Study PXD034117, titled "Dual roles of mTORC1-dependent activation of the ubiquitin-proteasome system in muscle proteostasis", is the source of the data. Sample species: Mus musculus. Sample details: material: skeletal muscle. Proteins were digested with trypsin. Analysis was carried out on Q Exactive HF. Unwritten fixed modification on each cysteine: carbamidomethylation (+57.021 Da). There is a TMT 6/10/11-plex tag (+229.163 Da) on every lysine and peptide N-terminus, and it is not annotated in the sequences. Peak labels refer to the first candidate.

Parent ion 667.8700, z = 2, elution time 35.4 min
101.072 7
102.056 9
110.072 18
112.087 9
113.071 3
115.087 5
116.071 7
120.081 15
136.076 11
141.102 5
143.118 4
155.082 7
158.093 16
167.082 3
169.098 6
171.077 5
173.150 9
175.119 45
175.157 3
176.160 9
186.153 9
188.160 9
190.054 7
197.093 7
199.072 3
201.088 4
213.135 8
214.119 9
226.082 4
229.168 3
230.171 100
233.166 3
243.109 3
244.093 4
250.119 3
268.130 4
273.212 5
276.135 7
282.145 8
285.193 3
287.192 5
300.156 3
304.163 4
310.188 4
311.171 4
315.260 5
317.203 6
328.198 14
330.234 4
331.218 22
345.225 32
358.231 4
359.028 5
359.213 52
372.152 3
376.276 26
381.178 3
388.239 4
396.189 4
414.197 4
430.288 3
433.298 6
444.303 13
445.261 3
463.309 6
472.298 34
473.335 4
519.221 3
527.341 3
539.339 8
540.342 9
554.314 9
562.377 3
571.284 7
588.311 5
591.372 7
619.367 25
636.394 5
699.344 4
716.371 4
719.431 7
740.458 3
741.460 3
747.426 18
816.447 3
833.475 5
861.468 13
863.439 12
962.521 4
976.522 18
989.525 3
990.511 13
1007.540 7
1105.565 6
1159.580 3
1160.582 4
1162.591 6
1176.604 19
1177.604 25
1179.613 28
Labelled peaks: 175.119 -> y1 +R | 345.225 -> y3 +VA | 588.311 -> y5 +NE | 716.371 -> y6 +Q | 863.439 -> y7 +F | 976.522 -> y8 +I | 359.213 -> b1 +E | 472.298 -> b2 +I | 619.367 -> b3 +F | 747.426 -> b4 +Q | 861.468 -> b5 +N | 990.511 -> b6 +E | 158.093 -> y1-NH3 | 328.198 -> y3-NH3 | 571.284 -> y5-NH3 | 699.344 -> y6-NH3 | 331.218 -> a1 | 444.303 -> a2 | 591.372 -> a3 | 719.431 -> a4 | 833.475 -> a5 | 962.521 -> a6 | 282.145 -> internal-EVA-H2O | 300.156 -> internal-EVA | 372.152 -> internal-QNE | 414.197 -> internal-NEVA | 519.221 -> internal-FQNE | 101.072 -> Imm-Q | 102.056 -> Imm-E | 112.087 -> Imm-R-NH3 | 120.081 -> Imm-F | 230.171 -> whole tag
Candidates:
- EIFQNEVAR	99%
Modified residues: only the fixed ones; Elemental formula: C56[13C]4H96N15[15N]O18; Calculated mass: 1333.7193 Da; Precursor mass error: +4.6 ppm; Intensity explained: 55%; Species: Mus musculus; Neutral mass: 1333.725 Da; Cleavage: one end was not made by the enzyme